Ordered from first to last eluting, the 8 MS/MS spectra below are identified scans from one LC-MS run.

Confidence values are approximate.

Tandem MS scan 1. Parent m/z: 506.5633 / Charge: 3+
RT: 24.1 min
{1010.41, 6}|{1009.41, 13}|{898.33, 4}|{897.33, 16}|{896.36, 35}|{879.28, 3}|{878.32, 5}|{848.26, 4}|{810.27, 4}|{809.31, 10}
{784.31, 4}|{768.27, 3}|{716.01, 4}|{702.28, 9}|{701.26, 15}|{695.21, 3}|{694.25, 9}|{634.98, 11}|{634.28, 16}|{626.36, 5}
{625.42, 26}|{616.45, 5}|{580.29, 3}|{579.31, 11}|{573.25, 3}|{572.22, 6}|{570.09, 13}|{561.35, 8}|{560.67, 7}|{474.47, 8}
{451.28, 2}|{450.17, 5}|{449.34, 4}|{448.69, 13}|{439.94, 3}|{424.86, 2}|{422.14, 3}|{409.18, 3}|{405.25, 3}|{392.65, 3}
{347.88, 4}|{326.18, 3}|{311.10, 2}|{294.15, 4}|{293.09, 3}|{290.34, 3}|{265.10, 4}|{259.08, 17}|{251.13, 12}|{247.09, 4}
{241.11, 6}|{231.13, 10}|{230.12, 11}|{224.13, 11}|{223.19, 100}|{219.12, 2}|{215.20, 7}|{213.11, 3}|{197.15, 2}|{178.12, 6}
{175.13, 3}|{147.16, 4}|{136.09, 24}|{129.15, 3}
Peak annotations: y1 = 147.16; y2 = 294.15; y3 = 450.17; y4 = 579.31; y5 = 694.25; y6 = 809.31; y6++ = 405.25; y7 = 896.36; y7++ = 448.69; y8 = 1009.41; y9++ = 570.09; y10++ = 634.28; y11++ = 716.01; b2 = 251.13; y7-H2O = 878.32; y10-H2O++ = 625.42; a2 = 223.19; imm. Y = 136.09; y4 M+1 = 580.29; y5 M+1 = 695.21; y6 M+1 = 810.27; y7-H2O M+1 = 879.28; y7 M+1 = 897.33; y8 M+1 = 1010.41
Call: SYEEISDDERFK (confidence 99%)
PTMs: none
Error: -0.1 ppm
Share of listed intensity explained: 61%

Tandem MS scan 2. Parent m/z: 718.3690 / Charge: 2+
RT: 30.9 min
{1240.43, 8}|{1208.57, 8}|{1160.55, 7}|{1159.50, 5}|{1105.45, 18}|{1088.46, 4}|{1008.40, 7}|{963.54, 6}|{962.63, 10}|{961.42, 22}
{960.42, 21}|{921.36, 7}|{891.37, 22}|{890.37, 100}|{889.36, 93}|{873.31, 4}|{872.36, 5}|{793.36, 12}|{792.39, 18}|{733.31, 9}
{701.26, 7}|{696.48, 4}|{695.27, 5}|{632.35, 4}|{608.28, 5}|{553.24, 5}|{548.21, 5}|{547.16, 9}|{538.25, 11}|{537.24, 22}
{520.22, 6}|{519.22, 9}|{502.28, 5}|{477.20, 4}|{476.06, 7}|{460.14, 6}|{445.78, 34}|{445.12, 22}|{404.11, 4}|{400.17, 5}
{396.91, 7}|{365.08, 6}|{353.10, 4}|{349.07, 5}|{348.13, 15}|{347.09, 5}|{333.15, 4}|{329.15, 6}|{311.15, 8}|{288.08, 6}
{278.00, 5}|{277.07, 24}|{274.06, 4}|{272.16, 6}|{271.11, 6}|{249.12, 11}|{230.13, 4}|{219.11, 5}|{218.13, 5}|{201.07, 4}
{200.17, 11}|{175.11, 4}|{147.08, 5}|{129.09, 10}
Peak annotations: y1 = 175.11; y2 = 272.16; y5 = 537.24; y6 = 608.28; y7 = 695.27; y8 = 792.39; y9 = 889.36; y9++ = 445.12; y10 = 960.42; y11 = 1088.46; y12 = 1159.50; b2 = 277.07; b3 = 348.13; b4 = 476.06; b5 = 547.16; y9-NH3 = 872.36; a2 = 249.12; a5 or y5-H2O = 519.22; y8 M+1 = 793.36; y9-NH3 M+1 = 873.31
Call: FEAQAPPSAPPAPR (confidence 99%)
PTMs: none
Error: -1.5 ppm
Share of listed intensity explained: 41%

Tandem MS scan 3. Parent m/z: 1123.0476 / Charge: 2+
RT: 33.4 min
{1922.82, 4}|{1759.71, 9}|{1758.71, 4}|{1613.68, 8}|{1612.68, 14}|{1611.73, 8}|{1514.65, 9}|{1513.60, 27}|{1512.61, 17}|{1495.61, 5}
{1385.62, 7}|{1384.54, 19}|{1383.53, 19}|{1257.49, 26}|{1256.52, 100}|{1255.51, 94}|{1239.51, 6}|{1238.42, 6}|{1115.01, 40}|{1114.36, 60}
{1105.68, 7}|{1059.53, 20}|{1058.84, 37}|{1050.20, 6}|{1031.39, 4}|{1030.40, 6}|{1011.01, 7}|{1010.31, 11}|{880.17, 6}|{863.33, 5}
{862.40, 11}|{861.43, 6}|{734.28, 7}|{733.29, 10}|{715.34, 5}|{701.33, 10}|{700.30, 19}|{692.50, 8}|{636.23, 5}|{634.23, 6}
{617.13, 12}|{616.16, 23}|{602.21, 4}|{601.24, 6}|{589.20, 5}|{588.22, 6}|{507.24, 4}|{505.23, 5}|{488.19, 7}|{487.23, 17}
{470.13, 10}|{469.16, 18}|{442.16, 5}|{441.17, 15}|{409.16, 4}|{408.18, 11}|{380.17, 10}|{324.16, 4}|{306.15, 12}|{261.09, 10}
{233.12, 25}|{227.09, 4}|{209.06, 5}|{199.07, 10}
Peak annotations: y5 = 601.24; y6 = 700.30; y9 = 1030.40; y11 = 1255.51; y12 = 1383.53; y12++ = 692.50; y13 = 1512.61; y14 = 1611.73; y17++ = 1010.31; y18++ = 1058.84; b2 = 227.09; b3 = 324.16; b5 = 634.23; b6 = 733.29; b7 = 862.40; b15 = 1758.71; y11-NH3 = 1238.42; y13-NH3 = 1495.61; b2-H2O = 209.06; b3-H2O = 306.15; b5-H2O = 616.16; b6-H2O = 715.34; a2 = 199.07; a9 = 1059.53; b4-H2O or y4-H2O = 469.16; y4 or b4 = 487.23; prec-H2O++ = 1114.36; prec-NH3++ = 1115.01; b5-H2O M+1 = 617.13; y6 M+1 = 701.33; b7 M+1 = 863.33; y9 M+1 = 1031.39; y12 M+1 = 1384.54
Call: EPPYFVEKPQSQDVNPNTR (confidence 99%)
PTMs: none
Error: -0.2 ppm
Share of listed intensity explained: 59%

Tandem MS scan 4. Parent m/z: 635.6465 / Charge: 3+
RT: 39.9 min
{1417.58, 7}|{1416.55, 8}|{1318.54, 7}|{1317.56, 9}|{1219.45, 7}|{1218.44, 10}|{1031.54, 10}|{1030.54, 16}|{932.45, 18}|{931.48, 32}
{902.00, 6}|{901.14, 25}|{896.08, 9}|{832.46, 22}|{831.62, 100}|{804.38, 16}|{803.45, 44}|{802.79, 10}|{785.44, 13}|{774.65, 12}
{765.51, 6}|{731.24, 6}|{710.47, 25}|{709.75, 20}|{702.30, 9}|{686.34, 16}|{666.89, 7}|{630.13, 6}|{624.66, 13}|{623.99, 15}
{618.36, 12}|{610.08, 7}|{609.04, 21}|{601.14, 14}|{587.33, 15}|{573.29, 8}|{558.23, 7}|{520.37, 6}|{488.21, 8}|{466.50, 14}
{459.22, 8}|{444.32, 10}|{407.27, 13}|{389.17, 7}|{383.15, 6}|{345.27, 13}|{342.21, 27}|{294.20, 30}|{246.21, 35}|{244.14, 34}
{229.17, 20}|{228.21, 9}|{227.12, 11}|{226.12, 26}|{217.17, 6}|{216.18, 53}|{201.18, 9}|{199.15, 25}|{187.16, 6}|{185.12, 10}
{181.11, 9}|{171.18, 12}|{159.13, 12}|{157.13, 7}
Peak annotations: y2 = 246.21; y3 = 345.27; y4 = 444.32; y5 = 573.29; y6 = 702.30; y7 = 803.45; y8 = 931.48; y8++ = 466.50; y9 = 1030.54; y10++ = 609.04; y12++ = 709.75; y13++ = 774.65; y14++ = 802.79; y15++ = 831.62; y16++ = 896.08; b2 = 244.14; b13++ = 731.24; y2-NH3 = 229.17; y7-H2O = 785.44; y13-H2O++ = 765.51; b2-H2O = 226.12; a2 = 216.18; a5 = 459.22; imm. W = 159.13; y7 M+1 = 804.38; y8 M+1 = 932.45; y9 M+1 = 1031.54
Call: NEGGESDWVKTEEVVVK (confidence 99%)
PTMs: none
Error: +0.7 ppm
Share of listed intensity explained: 57%

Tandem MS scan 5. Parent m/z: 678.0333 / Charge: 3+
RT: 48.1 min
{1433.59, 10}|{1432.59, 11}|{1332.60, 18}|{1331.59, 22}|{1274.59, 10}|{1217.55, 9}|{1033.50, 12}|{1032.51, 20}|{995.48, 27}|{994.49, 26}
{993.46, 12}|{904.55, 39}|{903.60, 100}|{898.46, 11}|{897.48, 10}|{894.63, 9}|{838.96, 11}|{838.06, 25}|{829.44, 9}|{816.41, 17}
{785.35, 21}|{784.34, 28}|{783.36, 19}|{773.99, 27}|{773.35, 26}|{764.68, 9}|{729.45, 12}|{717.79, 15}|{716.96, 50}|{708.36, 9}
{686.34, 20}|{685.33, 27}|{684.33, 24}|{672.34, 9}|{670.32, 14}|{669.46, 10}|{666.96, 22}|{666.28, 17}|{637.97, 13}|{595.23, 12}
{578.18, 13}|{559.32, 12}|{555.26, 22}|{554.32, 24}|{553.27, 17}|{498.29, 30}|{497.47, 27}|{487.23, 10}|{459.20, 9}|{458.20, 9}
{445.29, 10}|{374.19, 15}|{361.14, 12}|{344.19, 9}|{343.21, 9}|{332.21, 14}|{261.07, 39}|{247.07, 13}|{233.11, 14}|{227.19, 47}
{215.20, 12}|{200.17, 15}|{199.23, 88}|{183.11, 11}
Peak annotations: y3 = 332.21; y4 = 445.29; y5 = 559.32; y7 = 729.45; y8 = 816.41; y10 = 1032.51; y12 = 1217.55; y13 = 1274.59; y13++ = 637.97; y14 = 1331.59; y14++ = 666.28; y15 = 1432.59; y15++ = 716.96; y16++ = 773.35; y17++ = 838.06; b2 = 227.19; b4 = 487.23; a2 = 199.23; y9 or y18++ = 903.60; y10 M+1 = 1033.50; y14 M+1 = 1332.60; y15 M+1 = 1433.59
Call: LIMELTGGGQESSGLNLGKK (confidence 99%)
PTMs: none
Error: +5.4 ppm
Share of listed intensity explained: 43%

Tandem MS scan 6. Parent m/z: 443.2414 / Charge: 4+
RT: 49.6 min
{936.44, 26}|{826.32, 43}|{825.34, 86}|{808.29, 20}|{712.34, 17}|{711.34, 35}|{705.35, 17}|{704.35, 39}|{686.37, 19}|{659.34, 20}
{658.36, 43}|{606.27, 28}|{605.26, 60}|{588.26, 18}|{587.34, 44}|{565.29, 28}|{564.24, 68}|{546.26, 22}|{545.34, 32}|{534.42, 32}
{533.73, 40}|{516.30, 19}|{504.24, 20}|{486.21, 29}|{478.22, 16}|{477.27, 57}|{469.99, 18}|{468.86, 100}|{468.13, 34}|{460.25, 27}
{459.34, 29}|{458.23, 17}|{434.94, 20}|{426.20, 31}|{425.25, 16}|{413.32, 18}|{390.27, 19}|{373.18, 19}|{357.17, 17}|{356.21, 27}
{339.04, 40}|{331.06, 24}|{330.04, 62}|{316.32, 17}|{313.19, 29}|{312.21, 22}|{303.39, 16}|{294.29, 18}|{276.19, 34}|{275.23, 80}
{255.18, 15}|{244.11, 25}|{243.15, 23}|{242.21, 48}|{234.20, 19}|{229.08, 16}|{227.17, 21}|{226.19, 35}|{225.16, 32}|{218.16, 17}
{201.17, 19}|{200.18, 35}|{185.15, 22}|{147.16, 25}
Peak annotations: y1 = 147.16; y2 = 275.23; y3 = 390.27; y4 = 477.27; y5 = 564.24; y6 = 711.34; y7 = 825.34; y7++ = 413.32; y9++ = 533.73; b4 = 504.24; b5 = 605.26; b5++ = 303.39; b6 = 704.35; y3-NH3 = 373.18; y8-NH3 = 936.44; b4-H2O = 486.21; b6-H2O = 686.37; y6++ or y9+++ = 356.21; y4 M+1 = 478.22; y5 M+1 = 565.29; b5 M+1 = 606.27; b6 M+1 = 705.35; y6 M+1 = 712.34; y7 M+1 = 826.32
Call: FKLDTVLQNFSSDKK (confidence 99%)
PTMs: none
Error: +0.3 ppm
Share of listed intensity explained: 42%

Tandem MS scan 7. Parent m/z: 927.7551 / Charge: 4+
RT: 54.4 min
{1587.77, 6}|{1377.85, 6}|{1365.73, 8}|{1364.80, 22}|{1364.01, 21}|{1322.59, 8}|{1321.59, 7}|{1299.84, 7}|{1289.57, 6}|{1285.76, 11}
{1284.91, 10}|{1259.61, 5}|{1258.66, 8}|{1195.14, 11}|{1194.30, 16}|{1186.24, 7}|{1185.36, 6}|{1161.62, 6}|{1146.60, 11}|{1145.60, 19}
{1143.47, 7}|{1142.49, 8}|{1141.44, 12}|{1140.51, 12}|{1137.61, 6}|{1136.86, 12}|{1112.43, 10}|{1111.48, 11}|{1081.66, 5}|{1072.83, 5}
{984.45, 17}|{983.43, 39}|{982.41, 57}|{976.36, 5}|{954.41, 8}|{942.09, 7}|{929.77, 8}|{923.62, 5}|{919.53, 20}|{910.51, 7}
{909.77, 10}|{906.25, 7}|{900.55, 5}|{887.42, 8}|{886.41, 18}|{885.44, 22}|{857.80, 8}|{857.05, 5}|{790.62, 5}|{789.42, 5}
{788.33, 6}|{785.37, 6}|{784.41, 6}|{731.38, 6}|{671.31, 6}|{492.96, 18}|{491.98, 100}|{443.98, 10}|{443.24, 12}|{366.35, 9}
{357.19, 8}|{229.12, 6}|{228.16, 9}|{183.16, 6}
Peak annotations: y6 = 731.38; y6++ = 366.35; y7 = 788.33; y8 = 885.44; y8++ = 443.24; y9 = 982.41; y9++ = 491.98; y10 = 1111.48; y12 = 1321.59; y24++ = 1284.91; y26++ = 1377.85; b2 = 228.16; b6 = 671.31; b7 = 784.41; b9 = 954.41; b11 = 1140.51; b21++ = 1072.83; b22++ = 1136.86; b23++ = 1194.30; b26++ = 1364.01; b26+++ = 909.77; y9 M+1 = 983.43
Call: VKAENEIGIGEPSLPSRPVVAKDPIEPPGPPTNFR (confidence 90%)
PTMs: none
Error: +6.2 ppm
Share of listed intensity explained: 51%

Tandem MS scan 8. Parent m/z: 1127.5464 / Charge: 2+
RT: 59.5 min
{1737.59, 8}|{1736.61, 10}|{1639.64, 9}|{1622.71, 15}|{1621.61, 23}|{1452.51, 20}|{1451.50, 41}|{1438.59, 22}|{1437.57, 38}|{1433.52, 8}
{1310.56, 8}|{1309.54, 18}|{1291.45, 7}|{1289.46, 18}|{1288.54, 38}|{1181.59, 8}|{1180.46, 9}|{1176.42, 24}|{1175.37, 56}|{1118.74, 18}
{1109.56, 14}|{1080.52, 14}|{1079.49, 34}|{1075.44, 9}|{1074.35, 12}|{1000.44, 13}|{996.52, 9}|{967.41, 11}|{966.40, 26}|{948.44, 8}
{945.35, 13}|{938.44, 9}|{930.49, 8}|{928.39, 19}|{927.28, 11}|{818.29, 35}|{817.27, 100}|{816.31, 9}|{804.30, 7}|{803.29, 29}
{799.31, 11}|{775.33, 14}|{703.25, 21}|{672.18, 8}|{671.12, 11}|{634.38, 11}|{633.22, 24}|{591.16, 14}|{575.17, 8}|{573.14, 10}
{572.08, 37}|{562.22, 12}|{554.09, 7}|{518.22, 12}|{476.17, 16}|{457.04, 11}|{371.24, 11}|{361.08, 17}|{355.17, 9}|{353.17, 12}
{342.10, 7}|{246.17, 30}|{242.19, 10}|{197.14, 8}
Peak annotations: y2 = 246.17; y3 = 361.08; y4 = 476.17; y5 = 591.16; y7 = 817.27; y8 = 945.35; y9 = 1074.35; y10 = 1175.37; y11 = 1288.54; y12 = 1451.50; y14 = 1621.61; y15 = 1736.61; b2 = 242.19; b3 = 371.24; b4 = 518.22; b5 = 633.22; b7 = 803.29; b8 = 966.40; b9 = 1079.49; b10 = 1180.46; b11 = 1309.54; b12 = 1437.57; y6-NH3 = 703.25; y7-H2O = 799.31; y8-H2O = 927.28; y12-H2O = 1433.52; b3-H2O = 353.17; b8-H2O = 948.44; b11-H2O = 1291.45; a7 = 775.33; a8 or b16-H2O++ = 938.44; prec-H2O++ = 1118.74; b5 M+1 = 634.38; b7 M+1 = 804.30; y7 M+1 = 818.29; b8 M+1 = 967.41; y9 M+1 = 1075.44; b9 M+1 = 1080.52; y10 M+1 = 1176.42; b10 M+1 = 1181.59; y11 M+1 = 1289.46; b11 M+1 = 1310.56; b12 M+1 = 1438.59; y12 M+1 = 1452.51; y14 M+1 = 1622.71; y15 M+1 = 1737.59
Call: KLEFDGLYITEQPEDDDVK (confidence 99%)
PTMs: none
Error: +4.2 ppm
Share of listed intensity explained: 81%

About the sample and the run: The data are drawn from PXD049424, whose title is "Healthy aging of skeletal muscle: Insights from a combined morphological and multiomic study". The origin of the sample is Homo sapiens. Label-free proteomic profiling of healthy human skeletal muscle biopsies from two groups, to describe molecular differences in muscle under physiological conditions. The proteomes of the two groups were compared as part of a combined morphological, transcriptomic and proteomic study. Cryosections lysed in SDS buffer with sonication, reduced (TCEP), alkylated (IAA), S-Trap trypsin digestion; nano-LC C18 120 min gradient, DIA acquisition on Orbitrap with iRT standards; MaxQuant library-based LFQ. Experimental condition: material: skeletal muscle biopsy; clinical group: healthy (no neuromuscular disorder); extract: whole tissue protein lysate, tryptic digest. Digestion: trypsin. Precursors were fragmented using HCD; instrument: Orbitrap Fusion Lumos. Fragment masses are of low resolution, good to about 0.5 m/z.